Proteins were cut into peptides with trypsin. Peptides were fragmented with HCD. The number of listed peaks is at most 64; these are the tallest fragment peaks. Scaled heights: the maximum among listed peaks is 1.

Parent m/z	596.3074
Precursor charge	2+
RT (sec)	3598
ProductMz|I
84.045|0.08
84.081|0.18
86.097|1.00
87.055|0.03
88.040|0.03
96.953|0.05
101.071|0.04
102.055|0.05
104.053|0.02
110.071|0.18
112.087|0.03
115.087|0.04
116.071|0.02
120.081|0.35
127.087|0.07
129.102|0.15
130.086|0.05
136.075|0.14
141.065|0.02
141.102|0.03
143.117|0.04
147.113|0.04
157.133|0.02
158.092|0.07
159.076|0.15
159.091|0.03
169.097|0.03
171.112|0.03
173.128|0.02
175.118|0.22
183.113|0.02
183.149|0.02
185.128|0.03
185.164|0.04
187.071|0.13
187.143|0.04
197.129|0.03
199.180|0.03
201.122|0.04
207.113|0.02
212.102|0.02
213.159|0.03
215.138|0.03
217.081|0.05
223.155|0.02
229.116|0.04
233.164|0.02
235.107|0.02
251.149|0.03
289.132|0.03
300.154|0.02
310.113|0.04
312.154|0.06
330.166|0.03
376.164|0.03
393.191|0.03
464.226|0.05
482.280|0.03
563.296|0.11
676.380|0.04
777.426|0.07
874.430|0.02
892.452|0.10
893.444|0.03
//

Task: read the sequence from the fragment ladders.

The precursor ion at m/z 596.3074 carries charge 2+, so its neutral mass is 1190.600 Da.

With water plus a proton (19.018) as the starting point, the y ladder from the C-terminus reads:
y1 175.118: +156.100 = R
y3 393.191: +218.073 = perhaps A + M(+15.99), or M + S (order unknown)
y4 464.226: +71.035 = A
y5 563.296: +99.070 = V
y6 676.380: +113.084 = L/I
y7 777.426: +101.046 = T
y8 892.452: +115.026 = D
From the final y ion to the whole peptide (MH+): 299.16 = perhaps L/I + W (order unknown)

b series read N-terminus first; origin at a proton (1.007):
b? 187.071: +186.064 = perhaps W, or A + D, or E + G (order unknown)
b? 300.154: +113.083 = L/I

Partial sequence: [gap 186.064]LDTLVA[gap 218.073]R. Any L could be I.

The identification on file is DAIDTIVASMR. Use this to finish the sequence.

- DA: calculated 186.064, observed 186.064
- SM: calculated 218.073, observed 218.073
Its calculated mass is 1190.597 Da, and the precursor gives 1190.600.

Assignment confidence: 99%
Peak annotations: 86.097 -> Imm-L/I, 88.040 -> a1, 104.053 -> Imm-M, 112.087 -> Imm-R-NH3, 143.117 -> internal VA-CO, 157.133 -> internal AI-CO, 158.092 -> y1-NH3, 159.076 -> a2, 171.112 -> internal VA, 175.118 -> y1, 185.128 -> internal AI, 185.164 -> internal IV-CO, 187.071 -> b2, 187.143 -> internal TI-CO, 197.129 -> internal TI-H2O, 201.122 -> internal ID-CO, 213.159 -> internal IV, 215.138 -> internal TI, 217.081 -> internal DT, 229.116 -> internal ID, 289.132 -> y2-NH3, 300.154 -> b3, 312.154 -> internal IDT-H2O, 330.166 -> internal IDT, 376.164 -> y3-NH3, 393.191 -> y3, 464.226 -> y4, 563.296 -> y5, 676.380 -> y6, 777.426 -> y7, 892.452 -> y8